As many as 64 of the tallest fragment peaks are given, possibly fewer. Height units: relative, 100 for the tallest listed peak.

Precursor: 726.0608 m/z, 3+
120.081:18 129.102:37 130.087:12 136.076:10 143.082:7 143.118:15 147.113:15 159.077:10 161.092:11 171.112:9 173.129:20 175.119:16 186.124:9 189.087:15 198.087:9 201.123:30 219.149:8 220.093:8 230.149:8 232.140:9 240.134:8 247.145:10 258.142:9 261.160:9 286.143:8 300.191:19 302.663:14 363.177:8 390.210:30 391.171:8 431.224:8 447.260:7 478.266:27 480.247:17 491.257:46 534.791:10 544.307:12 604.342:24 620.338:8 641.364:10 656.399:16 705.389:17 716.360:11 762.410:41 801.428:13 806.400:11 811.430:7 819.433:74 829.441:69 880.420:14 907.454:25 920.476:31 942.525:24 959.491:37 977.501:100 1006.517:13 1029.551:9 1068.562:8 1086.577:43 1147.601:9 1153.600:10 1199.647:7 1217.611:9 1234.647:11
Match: STGGKIDGLISGIGTGGTITGTGR
Assignment confidence: 99%
Mods: none | Formula: C90H158N28O34 | Mass error: +5.1 ppm | Bond coverage: 18 of 23 | Organism: Brachypodium distachyon | Observed mass: 2175.161 Da | Order not fixed by the main ion series: S1-T2, G3-K5, D7-G8, G21-T22
Peak labels:
y1 175.12
y2 232.14
y4 390.21
y5 491.26
y6 604.34
y7 705.39
y8 762.41
y9 819.43
y10 920.48
y11 977.50
y13 1147.60
y14 1234.65
b2 189.09
b5 431.22
b6 544.31
b8 716.36
b9 829.44
b10 942.53
b11 1029.55
b12 1086.58
y9-H2O 801.43
y11-H2O 959.49
y11-H2O++ 480.25
y14-NH3 1217.61
b9-H2O 811.43
b12-H2O 1068.56
b12-H2O++ 534.79
b14-NH3++ 620.34
a2 161.09
internal GL-CO 143.12
internal TG 159.08
internal GL 171.11
internal GK 186.12
Likely also present: SIVFVTGEAAPYAK, 2+, precursor 726.89. Ions: y1 147.11, b2 201.12, b3 300.19, b4 447.26, y4 478.27, y8 806.40, y9 907.45, y10 1006.52

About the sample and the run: Source organism: Brachypodium distachyon. Sample details: material: leaf; health: healthy; extract: co-immunoprecipitation eluate, in-gel trypsin digest. Digestion of the proteins employed trypsin. Instrument used: Q Exactive HF. Fragmentation used: HCD.